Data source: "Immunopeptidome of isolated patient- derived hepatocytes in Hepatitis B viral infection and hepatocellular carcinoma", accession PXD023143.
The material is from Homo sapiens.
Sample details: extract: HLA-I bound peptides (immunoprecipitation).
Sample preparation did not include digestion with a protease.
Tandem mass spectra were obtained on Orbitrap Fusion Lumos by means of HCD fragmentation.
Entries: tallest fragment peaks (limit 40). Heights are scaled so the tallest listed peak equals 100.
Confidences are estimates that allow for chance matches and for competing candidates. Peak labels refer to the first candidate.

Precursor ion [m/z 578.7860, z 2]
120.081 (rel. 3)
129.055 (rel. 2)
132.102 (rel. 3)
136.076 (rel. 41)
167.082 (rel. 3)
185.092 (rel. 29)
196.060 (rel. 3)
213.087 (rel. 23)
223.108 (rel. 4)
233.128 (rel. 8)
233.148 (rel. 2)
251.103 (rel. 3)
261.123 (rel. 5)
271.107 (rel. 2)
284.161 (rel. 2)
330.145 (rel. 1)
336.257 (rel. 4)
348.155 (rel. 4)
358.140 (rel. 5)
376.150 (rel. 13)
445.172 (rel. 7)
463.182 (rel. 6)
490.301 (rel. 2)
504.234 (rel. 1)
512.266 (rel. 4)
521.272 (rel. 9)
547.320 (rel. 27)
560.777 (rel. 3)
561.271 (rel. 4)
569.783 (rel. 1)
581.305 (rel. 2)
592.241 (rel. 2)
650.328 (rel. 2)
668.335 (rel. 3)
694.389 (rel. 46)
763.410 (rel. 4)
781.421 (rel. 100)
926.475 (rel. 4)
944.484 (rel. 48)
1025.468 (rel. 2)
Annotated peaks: y1 +I 132.102 | y2 +T 233.148 | y4 +RT 490.301 | y5 +G 547.320 | y6 +F 694.389 | y7 +S 781.421 | y8 +Y 944.484 | y9 2+ +P 521.272 | b2 +DP 213.087 | b3 +Y 376.150 | b4 +S 463.182 | b9 1025.468 | y7-H2O 763.410 | y8-H2O 926.475 | y9-H2O 2+ 512.266 | b3-H2O 358.140 | b4-H2O 445.172 | b5-H2O 592.241 | b9-H2O 2+ 504.234 | a2 185.092 | a3 348.155 | parent-H2O 2+ 569.783 | internal YS-CO 223.108 | internal PY-CO 233.128 | internal YS 251.103 | internal PY 261.123 | imm F 120.081 | imm Y 136.076
Interpretation: DPYSFGRTTI
P(correct): 0.99
Also possible: none in contention
Formula: C52H77N13O17 | Precursor error: +1.2 ppm | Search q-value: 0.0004 | Order taken from the database: R7-T8